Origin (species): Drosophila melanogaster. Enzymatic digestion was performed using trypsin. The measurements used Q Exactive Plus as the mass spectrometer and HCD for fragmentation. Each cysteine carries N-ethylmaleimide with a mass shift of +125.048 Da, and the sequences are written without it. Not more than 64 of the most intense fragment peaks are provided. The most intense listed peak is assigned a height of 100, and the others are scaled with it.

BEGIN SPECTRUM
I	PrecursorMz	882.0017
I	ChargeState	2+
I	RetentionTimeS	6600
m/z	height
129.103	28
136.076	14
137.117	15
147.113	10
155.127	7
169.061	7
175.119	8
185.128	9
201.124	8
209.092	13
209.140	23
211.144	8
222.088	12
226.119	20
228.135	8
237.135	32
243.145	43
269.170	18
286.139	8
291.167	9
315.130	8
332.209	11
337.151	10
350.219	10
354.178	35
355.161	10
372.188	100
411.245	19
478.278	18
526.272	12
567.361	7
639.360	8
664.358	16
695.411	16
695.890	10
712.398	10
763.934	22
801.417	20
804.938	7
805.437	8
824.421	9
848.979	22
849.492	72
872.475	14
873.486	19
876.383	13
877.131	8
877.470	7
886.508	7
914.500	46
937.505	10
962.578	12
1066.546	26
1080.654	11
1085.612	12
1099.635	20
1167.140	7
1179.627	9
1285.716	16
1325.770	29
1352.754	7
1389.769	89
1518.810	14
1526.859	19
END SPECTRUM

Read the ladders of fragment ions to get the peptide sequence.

The precursor, m/z 882.0017 with charge state 2+, has neutral mass 1761.989 Da.

y fragments, read from the C-terminus, starting with one water and one proton (19.018):
y1 155.127: +136.109 = K(+8.01)
y2 269.170: +114.043 = N
y4 411.245: +142.075 = a mass that would fit A + A
y5 526.272: +115.027 = D
y6 639.360: +113.088 = L/I
y8 849.492: +210.132 = a gap (could be L/I + P, in either order)
y9 962.578: +113.086 = L/I
y10 1099.635: +137.057 = H
y11 1285.716: +186.081 = W
y13 1526.859: +241.143 = a gap (could be L/I + Q, in either order)
Mass difference, last y ion to MH+: 236.14 = a gap (could be H + V, in either order)

b-ion series, N-terminus onward, starting at 1.007 (a proton):
b2 237.135: +236.128 = a gap (could be H + V, in either order)
b3 350.219: +113.084 = L/I
b4 478.278: +128.059 = Q
b5 664.358: +186.080 = W
b6 801.417: +137.059 = H
b7 914.500: +113.083 = L/I
b? 1352.754: +438.254 = an unassigned stretch

Sequence with mass gaps: <236.128>LQWHL<210.132>LD<142.075>NK(+8.01). Mass does not tell L from I, so L stands for either.

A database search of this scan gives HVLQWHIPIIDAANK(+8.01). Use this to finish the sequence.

Gap 236.128 -> HV (236.127)
Gap 210.132 -> PI (210.137)
Gap 142.075 -> AA (142.074)
Peptide mass: 1761.977 Da (calculated).

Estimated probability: 99%
Ion assignments:
137.117 → y1-H2O
155.127 → y1
209.140 → a2
237.135 → b2
269.170 → y2
332.209 → b3-H2O
350.219 → b3
411.245 → y4
478.278 → b4
526.272 → y5
639.360 → y6
664.358 → b5
712.398 → b12^2
763.934 → y13^2
801.417 → b6
804.938 → b14^2
805.437 → b14^2 iso1
849.492 → y8
873.486 → prec-NH3^2
886.508 → a7
914.500 → b7
962.578 → y9
1099.635 → y10
1285.716 → y11
1352.754 → b11
1526.859 → y13